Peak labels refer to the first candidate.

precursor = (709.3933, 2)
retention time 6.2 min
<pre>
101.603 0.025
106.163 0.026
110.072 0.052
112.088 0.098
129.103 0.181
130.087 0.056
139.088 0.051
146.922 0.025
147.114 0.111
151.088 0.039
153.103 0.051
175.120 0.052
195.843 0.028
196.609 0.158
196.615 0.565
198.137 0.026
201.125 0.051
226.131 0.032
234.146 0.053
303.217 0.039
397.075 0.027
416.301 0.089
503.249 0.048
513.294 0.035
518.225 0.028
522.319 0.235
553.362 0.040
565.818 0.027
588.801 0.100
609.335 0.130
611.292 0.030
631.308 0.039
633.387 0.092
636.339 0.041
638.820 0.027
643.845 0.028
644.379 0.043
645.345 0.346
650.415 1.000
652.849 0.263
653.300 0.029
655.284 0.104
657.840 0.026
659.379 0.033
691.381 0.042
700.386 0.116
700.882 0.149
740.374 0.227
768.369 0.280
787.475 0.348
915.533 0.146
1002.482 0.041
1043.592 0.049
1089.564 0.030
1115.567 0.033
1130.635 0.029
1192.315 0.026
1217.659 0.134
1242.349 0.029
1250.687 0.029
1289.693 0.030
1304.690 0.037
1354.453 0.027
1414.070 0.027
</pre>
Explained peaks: immonium H = 110.072; immonium R-NH3 = 112.088; y1-H2O = 129.103; y1-NH3 = 130.087; y1 = 147.114; b2 = 201.125; y2 = 303.217; y3 = 416.301; b5 = 503.249; y4 = 553.362; y9 2+ = 565.818; y10 2+ = 609.335; b6 = 631.308; y5-NH3 = 633.387; b11 2+ = 636.339; y11-H2O 2+ = 643.845; y5 = 650.415; y11 2+ = 652.849; precursor-H2O 2+ = 700.386; precursor-NH3 2+ = 700.882; a7 = 740.374; b7 = 768.369; y6 = 787.475; y7 = 915.533; b9 = 1002.482; y8 = 1043.592; b10 = 1115.567; y9 = 1130.635; y10 = 1217.659; y11 = 1304.690
Candidate: ISSSQQHPHLRK - 0.99
Molecular formula: C60H100N22O18 | Monoisotopic mass: 1416.7586 Da | Intensity explained: 62% | Backbone bonds with an ion: 11 of 11 | Organism: Homo sapiens | Observed mass: 1416.772 Da | Order not fixed by the main ion series: none

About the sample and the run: The origin of the sample is Homo sapiens. Sample details: strain: HEK293; material: cells; fraction: 04. Proteolytic enzyme: trypsin. The peptide ions were fragmented by HCD.